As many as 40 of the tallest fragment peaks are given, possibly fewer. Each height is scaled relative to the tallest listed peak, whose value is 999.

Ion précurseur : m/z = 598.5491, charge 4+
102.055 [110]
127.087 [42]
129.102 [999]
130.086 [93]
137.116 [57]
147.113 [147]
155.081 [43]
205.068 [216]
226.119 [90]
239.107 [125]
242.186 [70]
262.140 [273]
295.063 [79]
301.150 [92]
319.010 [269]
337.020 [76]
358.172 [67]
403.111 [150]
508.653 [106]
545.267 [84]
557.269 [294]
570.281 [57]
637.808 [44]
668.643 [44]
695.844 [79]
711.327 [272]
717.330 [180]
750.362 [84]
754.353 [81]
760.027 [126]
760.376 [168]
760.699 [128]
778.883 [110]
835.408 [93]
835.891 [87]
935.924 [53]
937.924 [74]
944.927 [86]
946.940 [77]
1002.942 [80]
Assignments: 147.113: y1 +K; 262.140: y2 +D; 695.844: y11²⁺; 545.267: y13³⁺ +DK; 717.330: y17³⁺; 760.027: y18³⁺ +K; 242.186: b2 +LK; 129.102: y1-H2O; 130.086: y1-NH3; 102.055: imm E
Proposed peptide: LKEEEEDKKRKEEEEAEDK
Probability correct: 90%
Modified residues: none | Molecular formula: C98H163N27O42 | Calculated mass: 2390.1449 Da | Explained intensity: 40% | Bonds covered: 6 of 18 | Organism: Homo sapiens | Observed mass: 2390.167 Da

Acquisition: The sample was obtained from Homo sapiens. Digestion was done with trypsin. Frag. method: HCD.